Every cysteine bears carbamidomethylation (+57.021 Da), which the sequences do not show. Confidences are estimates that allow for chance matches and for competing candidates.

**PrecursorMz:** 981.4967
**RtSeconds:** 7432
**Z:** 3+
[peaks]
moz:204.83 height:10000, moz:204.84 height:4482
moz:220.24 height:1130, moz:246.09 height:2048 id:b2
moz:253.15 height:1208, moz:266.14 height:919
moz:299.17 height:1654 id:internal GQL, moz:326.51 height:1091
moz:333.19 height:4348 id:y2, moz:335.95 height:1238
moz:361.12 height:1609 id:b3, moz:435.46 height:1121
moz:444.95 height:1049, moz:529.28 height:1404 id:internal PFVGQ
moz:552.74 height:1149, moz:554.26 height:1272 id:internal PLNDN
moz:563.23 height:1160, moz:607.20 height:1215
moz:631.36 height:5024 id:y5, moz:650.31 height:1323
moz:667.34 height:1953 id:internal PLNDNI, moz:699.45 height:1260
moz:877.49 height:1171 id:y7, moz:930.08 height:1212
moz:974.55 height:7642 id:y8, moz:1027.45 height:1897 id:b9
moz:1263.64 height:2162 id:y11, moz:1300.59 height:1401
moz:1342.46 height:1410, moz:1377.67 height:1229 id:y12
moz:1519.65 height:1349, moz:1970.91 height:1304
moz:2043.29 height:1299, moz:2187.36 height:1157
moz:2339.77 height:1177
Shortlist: {"NMDPLNDNIIALLQNSSDPFVGQLWK": "90%"}
PTMs: none | Mass error: +1.3 ppm | Share of listed intensity explained: 46% | Cleavages seen: 9 of 25

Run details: Digestion protease: trypsin. The mass spectrometer used for acquisition was Q Exactive.